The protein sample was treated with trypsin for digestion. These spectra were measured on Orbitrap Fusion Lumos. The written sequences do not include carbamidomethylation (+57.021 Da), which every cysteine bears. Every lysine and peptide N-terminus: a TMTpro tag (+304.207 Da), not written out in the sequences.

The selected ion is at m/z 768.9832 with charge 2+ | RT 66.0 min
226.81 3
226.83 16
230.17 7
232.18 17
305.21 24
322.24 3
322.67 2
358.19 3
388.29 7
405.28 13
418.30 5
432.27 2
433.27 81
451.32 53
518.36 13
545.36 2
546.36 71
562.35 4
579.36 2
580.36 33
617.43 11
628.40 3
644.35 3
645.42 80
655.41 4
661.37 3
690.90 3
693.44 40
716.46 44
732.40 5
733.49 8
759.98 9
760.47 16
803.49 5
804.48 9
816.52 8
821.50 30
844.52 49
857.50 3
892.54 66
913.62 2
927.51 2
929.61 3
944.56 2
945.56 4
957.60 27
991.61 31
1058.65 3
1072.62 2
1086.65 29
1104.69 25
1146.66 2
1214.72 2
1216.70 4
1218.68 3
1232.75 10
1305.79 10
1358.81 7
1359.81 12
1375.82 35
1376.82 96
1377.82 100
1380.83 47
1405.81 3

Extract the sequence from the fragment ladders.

Since the precursor at m/z 768.9832 has charge 2+, its neutral mass is 1535.952 Da.

Stepping through the y ions from the C-terminus, beginning from water plus a proton (19.018):
y1 451.32: +432.30 = K(+304.21)
y2 580.36: +129.04 = E
y3 693.44: +113.08 = L/I
y4 821.50: +128.06 = Q
y5 892.54: +71.04 = A
y6 991.61: +99.07 = V
y7 1104.69: +113.08 = L/I
Delta mass, final y ion to intact peptide (MH+): 432.27 = Q with the terminal +304.21

b series, read from the N-terminus, starting from a proton (1.007):
b1 433.27: +432.26 = Q with the terminal +304.21
b2 546.36: +113.09 = L/I
b3 645.42: +99.06 = V
b4 716.46: +71.04 = A
b5 844.52: +128.06 = Q
b6 957.60: +113.08 = L/I
b7 1086.65: +129.05 = E
Subtract the last b ion from the whole peptide (MH+, less water): 432.30 = K(+304.21)

QLVAQLEK, calculated mass 1535.953 Da, is the peptide that was matched. The ladders do not distinguish L from I.

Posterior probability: 0.99
Peaks accounted for: 451.32 [y1]; 580.36 [y2]; 693.44 [y3]; 821.50 [y4]; 892.54 [y5]; 991.61 [y6]; 1104.69 [y7]; 433.27 [b1]; 546.36 [b2]; 645.42 [b3]; 716.46 [b4]; 844.52 [b5]; 957.60 [b6]; 1086.65 [b7]; 562.35 [y2-H2O]; 803.49 [y4-H2O]; 804.48 [y4-NH3]; 628.40 [b3-NH3]; 405.28 [a1]; 518.36 [a2]; 617.43 [a3]; 816.52 [a5]; 929.61 [a6]; 1058.65 [a7]; 759.98 [precursor-H2O++]; 760.47 [precursor-NH3++]; 305.21 [cleaved tag]